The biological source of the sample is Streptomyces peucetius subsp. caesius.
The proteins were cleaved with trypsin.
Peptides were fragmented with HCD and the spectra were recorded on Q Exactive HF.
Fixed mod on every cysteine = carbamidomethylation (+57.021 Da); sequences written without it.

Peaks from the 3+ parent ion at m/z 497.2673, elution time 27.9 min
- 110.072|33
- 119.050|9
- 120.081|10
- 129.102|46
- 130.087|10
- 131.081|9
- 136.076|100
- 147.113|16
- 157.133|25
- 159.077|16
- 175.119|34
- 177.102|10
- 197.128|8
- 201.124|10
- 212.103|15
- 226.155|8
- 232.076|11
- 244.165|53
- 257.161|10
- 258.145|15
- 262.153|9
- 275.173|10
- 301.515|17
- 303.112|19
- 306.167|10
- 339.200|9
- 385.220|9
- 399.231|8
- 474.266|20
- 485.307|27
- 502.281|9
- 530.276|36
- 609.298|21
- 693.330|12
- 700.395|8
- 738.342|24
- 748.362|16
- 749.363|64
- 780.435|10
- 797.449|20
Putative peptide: KVACAYPNTPLQK (confidence 0.99)
PTMs: only the fixed ones | Error: +2.8 ppm | Explained intensity: 45% | Bonds covered: 6 of 12 | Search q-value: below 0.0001 | From protein: ABC transporter substrate-binding protein (OGH68_22465, A0ABY6IB75) | Precursor neutral mass: 1488.780 Da | Order not fixed by the main ion series: K1-A5, N8-T9, P10-L11
Assigned peaks:
  129.102 y1-H2O+
  130.087 y1-NH3+
  136.076 immonium Y
  147.113 y1+
  257.161 y2-H2O+
  258.145 y2-NH3+
  275.173 y2+
  303.112 int. ACA
  339.200 int. PLQ
  399.231 y7++
  485.307 y4+
  502.281 a5+
  530.276 b5+
  693.330 b6+
  700.395 y6+
  780.435 y7-NH3+
  797.449 y7+